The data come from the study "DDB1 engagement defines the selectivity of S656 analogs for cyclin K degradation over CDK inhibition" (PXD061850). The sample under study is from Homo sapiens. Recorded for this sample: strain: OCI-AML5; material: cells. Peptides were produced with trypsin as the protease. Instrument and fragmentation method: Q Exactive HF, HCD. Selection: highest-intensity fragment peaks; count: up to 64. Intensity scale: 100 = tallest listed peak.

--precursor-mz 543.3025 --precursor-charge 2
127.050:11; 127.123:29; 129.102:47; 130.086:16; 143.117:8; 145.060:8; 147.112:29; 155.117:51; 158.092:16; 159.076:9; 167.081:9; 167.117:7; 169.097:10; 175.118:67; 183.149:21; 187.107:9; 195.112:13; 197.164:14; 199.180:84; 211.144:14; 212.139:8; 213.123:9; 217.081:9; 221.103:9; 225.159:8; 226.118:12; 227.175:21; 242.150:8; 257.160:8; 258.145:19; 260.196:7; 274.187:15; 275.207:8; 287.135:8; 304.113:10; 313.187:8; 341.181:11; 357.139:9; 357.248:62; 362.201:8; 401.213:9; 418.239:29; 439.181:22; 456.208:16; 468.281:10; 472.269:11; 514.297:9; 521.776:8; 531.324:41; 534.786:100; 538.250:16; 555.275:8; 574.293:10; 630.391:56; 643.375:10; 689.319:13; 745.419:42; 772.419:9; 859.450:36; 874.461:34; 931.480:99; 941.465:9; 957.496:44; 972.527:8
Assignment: (+26)-KGEDVLGSVR (90%)
Mods: an acetaldehyde adduct on the N-terminus
Calculated monoisotopic mass: 1084.5877 Da
Explained intensity: 56%
Bonds covered: 8 of 9
Protein: Methionine--tRNA ligase, cytoplasmic (MARS1, P56192)
Location: 109-118
Species: Homo sapiens
Observed mass: 1084.590 Da
Order not shown by the fragments: G7-S8
Fragment ions:
y1+ 175.118
y2+ 274.187
y4+ 418.239
y5+ 531.324
y6+ 630.391
y7+ 745.419
y8+ 874.461
y9+ 931.480
b1+ 155.117
b2+ 212.139
b3+ 341.181
b4+ 456.208
b5+ 555.275
y1-NH3+ 158.092
y2-NH3+ 257.160
y4-NH3+ 401.213
y5-NH3+ 514.297
b2-NH3+ 195.112
b4-NH3+ 439.181
b5-NH3+ 538.250
a1+ 127.123
a3+ 313.187
p-NH3++ 534.786
int(GS-H2O) 127.050
int(GS) 145.060
int(SV-H2O) 169.097
int(SV) 187.107
int(LGS) 258.145